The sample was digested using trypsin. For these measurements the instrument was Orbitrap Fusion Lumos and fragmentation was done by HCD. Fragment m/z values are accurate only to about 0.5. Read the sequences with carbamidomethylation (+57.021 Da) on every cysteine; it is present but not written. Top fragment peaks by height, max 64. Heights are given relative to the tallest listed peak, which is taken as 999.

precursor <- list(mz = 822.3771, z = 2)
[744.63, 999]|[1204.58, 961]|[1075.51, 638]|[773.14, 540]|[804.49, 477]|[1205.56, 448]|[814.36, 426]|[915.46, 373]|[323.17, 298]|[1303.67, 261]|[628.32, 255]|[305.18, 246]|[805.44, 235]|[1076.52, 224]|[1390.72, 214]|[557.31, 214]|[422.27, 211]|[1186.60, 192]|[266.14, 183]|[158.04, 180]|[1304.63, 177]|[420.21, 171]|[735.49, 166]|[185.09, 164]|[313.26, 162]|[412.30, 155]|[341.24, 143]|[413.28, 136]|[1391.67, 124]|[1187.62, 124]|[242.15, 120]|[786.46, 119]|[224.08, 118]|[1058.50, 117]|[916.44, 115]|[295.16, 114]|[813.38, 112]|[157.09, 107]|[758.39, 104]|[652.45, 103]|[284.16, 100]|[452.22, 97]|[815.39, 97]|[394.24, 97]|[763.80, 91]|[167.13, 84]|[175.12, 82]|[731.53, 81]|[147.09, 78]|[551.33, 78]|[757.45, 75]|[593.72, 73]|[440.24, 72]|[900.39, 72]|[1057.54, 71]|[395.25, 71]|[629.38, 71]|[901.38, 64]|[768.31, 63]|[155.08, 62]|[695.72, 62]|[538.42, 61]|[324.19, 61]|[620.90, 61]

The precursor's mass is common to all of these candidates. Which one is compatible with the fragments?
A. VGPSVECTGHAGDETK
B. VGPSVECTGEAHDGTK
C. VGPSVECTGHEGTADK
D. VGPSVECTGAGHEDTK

Best fit: B
b and y ions matched to peaks: 16 for A, 20 for B, 16 for C and 17 for D.

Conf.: 90%
Fragment assignments:
744.63  y14++
1204.58  y11
1075.51  y10
773.14  y15++
1205.56  y11 isotope
814.36  y8
915.46  y9
323.17  b4-H2O
1303.67  y12
628.32  y6
305.18  y3
1076.52  y10 isotope
1390.72  y13
557.31  y5
422.27  b5-H2O
1186.60  y11-H2O
1304.63  y12 isotope
420.21  y4
735.49  y14-H2O++
313.26  a4
412.30  a5
341.24  b4
1391.67  y13 isotope
1187.62  y11-H2O isotope
1058.50  y10-NH3
916.44  y9 isotope
813.38  prec-H2O++
157.09  b2
652.45  y12++
815.39  y8 isotope
147.09  y1
551.33  b6-H2O
757.45  y7
593.72  y11-H2O++
440.24  b5
1057.54  y10-H2O
629.38  y6 isotope
695.72  y13++
538.42  y10++